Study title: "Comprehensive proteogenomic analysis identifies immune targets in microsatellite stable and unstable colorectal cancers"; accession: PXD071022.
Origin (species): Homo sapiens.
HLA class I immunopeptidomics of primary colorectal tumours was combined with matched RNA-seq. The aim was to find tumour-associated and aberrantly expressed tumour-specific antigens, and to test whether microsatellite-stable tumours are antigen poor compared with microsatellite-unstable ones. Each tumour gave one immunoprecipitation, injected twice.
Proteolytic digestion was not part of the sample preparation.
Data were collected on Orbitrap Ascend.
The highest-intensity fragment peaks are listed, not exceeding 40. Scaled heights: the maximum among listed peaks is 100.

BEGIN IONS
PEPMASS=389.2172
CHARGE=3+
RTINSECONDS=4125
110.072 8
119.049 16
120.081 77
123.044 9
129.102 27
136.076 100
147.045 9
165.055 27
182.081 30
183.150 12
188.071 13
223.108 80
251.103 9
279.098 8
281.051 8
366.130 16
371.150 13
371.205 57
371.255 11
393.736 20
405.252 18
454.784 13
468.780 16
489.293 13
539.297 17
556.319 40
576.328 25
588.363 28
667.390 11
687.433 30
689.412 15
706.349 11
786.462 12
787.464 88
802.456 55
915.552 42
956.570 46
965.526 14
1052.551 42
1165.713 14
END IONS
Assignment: ISYDVVKRW (confidence 99%)
Mods: none | Calculated mass: 1164.6291 Da | Intensity explained: 27% | Bonds covered: 6 of 8 | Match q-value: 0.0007 | Protein: Coatomer subunit gamma-2 (COPG2, Q9UBF2) | Protein positions: 169-177 | Taxon: Homo sapiens | Residues the ladder does not order: K7-W9
Ions assigned: 136.076 Y immonium | 366.130 SYD internal | 489.293 y3 | 588.363 y4 | 687.433 y5 | 802.456 y6 | 965.526 y7 | 1052.551 y8